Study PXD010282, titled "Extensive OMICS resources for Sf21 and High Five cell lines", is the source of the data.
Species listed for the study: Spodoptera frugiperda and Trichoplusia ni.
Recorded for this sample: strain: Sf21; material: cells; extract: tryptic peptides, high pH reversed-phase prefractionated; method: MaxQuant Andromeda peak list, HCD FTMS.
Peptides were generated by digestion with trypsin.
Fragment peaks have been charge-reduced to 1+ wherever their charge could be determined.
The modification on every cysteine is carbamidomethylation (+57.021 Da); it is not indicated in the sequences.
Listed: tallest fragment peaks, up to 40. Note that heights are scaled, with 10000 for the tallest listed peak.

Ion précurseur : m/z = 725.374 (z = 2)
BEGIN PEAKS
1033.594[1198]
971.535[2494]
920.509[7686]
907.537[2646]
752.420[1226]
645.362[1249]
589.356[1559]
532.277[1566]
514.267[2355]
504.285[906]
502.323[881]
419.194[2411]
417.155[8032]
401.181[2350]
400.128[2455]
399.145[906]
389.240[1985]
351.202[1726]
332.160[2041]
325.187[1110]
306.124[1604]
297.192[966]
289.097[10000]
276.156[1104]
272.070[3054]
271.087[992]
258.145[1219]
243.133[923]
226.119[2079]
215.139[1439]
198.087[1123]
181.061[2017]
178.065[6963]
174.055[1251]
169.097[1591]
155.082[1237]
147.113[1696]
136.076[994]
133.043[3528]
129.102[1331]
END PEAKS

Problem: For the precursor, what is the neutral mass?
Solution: 1448.733 Da. Working: subtract the proton mass 1.00728 from the m/z, then multiply by 2.

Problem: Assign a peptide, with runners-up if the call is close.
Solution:
#1 CQQLPAYSILEK | almost certain, 99%

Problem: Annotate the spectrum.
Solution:
m/z 147.113: y1
m/z 276.156: y2
m/z 389.240: y3
m/z 502.323: y4
m/z 589.356: y5
m/z 752.420: y6
m/z 920.509: y8
m/z 1033.594: y9
m/z 645.362: y11^2
m/z 289.097: b2
m/z 417.155: b3
m/z 129.102: y1-18
m/z 258.145: y2-18
m/z 271.087: b2-18
m/z 272.070: b2-17
m/z 399.145: b3-18
m/z 400.128: b3-17
m/z 133.043: a1
m/z 169.097: PA internal
m/z 215.139: LE-28 internal
m/z 243.133: LE internal
m/z 332.160: PAY internal
m/z 419.194: PAYS internal
m/z 532.277: PAYSI internal
m/z 136.076: Y immonium